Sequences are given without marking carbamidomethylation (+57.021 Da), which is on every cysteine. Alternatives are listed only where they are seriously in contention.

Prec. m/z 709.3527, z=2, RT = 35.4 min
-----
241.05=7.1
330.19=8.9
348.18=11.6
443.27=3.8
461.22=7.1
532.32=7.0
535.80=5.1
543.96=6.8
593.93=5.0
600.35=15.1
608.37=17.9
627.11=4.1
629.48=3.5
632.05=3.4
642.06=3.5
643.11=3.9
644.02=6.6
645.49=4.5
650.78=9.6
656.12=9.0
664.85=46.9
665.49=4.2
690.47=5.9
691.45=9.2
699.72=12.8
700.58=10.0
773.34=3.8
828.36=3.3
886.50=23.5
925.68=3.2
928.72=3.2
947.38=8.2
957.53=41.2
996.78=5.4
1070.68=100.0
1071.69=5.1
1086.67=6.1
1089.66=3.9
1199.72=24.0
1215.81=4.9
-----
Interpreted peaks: {"y3-18": 330.19, "y3": 348.18, "y4-18": 443.27, "y4": 461.22, "y5": 532.32, "b9^2+": 535.80, "b10^2+": 600.35, "y6": 645.49, "b11^2+": 664.85, "b6": 773.34, "b7": 886.50, "b8": 957.53, "b9": 1070.68, "b9 iso1": 1071.69, "b10": 1199.72}
Likeliest peptide: LENMRELAIEEA (confidence 99%)
Mods: none; Precursor error: -0.7 ppm; Share of listed intensity explained: 66%; Cleavages seen: 6 of 11; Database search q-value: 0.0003; Protein match: Uncharacterized protein YpbS (ypbS, P54160); Position in protein: 25-36; Neutral mass: 1416.691 Da; Peptide ends: one end was not made by the enzyme; Order not fixed by the main ion series: L1-E6

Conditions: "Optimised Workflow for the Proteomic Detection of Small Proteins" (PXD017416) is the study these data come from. The specimen is from Bacillus subtilis subsp. subtilis str. 168. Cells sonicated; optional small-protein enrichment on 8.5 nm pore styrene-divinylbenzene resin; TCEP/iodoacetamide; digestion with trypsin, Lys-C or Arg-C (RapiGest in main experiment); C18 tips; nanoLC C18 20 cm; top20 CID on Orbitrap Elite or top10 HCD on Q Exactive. Protease used: trypsin. Ions fragmented via CID. Fragment masses are of low resolution, good to about 0.5 m/z.